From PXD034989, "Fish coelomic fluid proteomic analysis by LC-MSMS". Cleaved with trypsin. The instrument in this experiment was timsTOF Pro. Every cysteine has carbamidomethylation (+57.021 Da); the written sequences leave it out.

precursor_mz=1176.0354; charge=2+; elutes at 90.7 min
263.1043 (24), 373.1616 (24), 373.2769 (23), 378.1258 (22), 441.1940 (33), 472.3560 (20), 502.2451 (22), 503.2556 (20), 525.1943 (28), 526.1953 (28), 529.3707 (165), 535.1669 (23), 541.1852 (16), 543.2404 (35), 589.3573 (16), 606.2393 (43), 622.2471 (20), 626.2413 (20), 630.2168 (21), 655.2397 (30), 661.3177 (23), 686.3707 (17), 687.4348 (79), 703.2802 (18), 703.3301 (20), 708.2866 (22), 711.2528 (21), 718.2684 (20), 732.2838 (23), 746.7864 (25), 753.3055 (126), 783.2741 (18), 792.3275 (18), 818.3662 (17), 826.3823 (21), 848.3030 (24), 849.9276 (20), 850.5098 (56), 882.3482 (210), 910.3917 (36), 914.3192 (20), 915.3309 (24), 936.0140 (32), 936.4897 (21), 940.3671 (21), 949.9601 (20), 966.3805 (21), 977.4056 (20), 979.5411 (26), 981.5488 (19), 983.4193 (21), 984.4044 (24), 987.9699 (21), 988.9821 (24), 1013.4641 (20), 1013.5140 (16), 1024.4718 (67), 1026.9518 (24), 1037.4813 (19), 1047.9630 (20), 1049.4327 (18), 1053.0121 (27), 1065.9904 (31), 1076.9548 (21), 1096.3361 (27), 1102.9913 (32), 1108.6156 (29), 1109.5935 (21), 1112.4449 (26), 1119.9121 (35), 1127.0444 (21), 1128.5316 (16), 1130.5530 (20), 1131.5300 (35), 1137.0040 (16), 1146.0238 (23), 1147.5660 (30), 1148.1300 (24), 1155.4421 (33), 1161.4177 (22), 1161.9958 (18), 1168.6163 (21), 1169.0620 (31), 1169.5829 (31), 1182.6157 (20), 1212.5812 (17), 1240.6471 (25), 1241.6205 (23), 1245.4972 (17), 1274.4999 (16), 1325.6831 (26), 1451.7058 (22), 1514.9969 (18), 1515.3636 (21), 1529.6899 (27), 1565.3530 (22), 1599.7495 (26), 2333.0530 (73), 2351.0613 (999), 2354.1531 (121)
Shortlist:
* FDDFEVETEMEEYGTGVILK | 0.99
Bonds covered: 12 of 19
Measured neutral mass: 2350.056 Da
Order not fixed by the main ion series: F1-D2, E5-V6, T8-E9, M10-E11, G14-T15, I18-K20
Peak labels:
- b2, 263.1043
- y3, 373.2769
- b3, 378.1258
- y4, 472.3560
- b4, 525.1943
- y5, 529.3707
- y7, 687.4348
- b6, 753.3055
- y8, 850.5098
- b7, 882.3482
- y9, 979.5411
- b9, 1112.4449
- y13-H2O, 1451.7058
- p, 2351.0613